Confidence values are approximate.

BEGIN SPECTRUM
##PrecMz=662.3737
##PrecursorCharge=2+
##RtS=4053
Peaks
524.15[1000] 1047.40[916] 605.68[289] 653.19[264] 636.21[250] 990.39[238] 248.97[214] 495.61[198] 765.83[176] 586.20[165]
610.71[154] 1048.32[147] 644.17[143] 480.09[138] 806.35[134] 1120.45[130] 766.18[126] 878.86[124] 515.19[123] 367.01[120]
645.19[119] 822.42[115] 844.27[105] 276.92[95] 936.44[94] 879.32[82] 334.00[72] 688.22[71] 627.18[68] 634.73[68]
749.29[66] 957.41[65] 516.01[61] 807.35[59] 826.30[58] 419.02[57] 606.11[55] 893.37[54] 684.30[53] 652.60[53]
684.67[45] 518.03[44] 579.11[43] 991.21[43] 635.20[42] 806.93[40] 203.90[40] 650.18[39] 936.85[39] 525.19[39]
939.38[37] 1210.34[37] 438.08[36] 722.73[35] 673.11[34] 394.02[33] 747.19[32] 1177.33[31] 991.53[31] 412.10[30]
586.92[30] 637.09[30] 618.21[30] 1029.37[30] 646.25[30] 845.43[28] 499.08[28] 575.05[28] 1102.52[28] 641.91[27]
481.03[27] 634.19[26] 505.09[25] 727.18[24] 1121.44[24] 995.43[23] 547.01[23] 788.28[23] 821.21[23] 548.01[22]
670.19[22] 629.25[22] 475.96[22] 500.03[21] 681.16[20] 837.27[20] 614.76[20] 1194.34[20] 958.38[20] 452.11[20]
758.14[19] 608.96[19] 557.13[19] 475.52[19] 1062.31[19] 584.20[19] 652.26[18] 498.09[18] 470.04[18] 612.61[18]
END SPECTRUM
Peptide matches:
  LYGPSGIGVLYGK: 0.90
Modifications: none | Elemental formula: C63H98N14O17 | Monoisotopic mass: 1322.7234 Da | Mass error: +7.1 ppm | Observed mass: 1322.733 Da | Order not fixed by the main ion series: G12-K13
What each peak is: y11++ at 524.15, y11 at 1047.40, y12++ at 605.68, parent-H2O++ at 653.19, y6 at 636.21, y10 at 990.39, a2 at 248.97, y10++ at 495.61, y11 iso1 at 1048.32, y4 at 480.09, y8 at 806.35, b11 at 1120.45, y11-H2O++ at 515.19, y3 at 367.01, b9 at 844.27, b2 at 276.92, b3 at 334.00, b7 at 688.22, y7 at 749.29, b10 at 957.41, b9-H2O at 826.30, y9 at 893.37, b5 at 518.03, y5 at 579.11, y10 iso1 at 991.21, y2 at 203.90, b10-H2O at 939.38, y6 iso1 at 637.09, y6-H2O at 618.21, y11-H2O at 1029.37, b9 iso1 at 845.43, b6 at 575.05, b11-H2O at 1102.52, y4 iso1 at 481.03, b8-H2O at 727.18, b11 iso1 at 1121.44, y8-H2O at 788.28, b7-H2O at 670.19, b10 iso1 at 958.38, b6-H2O at 557.13

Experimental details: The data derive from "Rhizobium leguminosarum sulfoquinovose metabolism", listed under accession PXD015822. Sample from Rhizobium cf. leguminosarum. Conditions of this sample: material: whole cell lysate; treatment: sulfoquinovose. The proteins had been digested by trypsin. Data were collected with CID fragmentation on LTQ Orbitrap Elite. Fragment masses are of low resolution, good to about 0.5 m/z.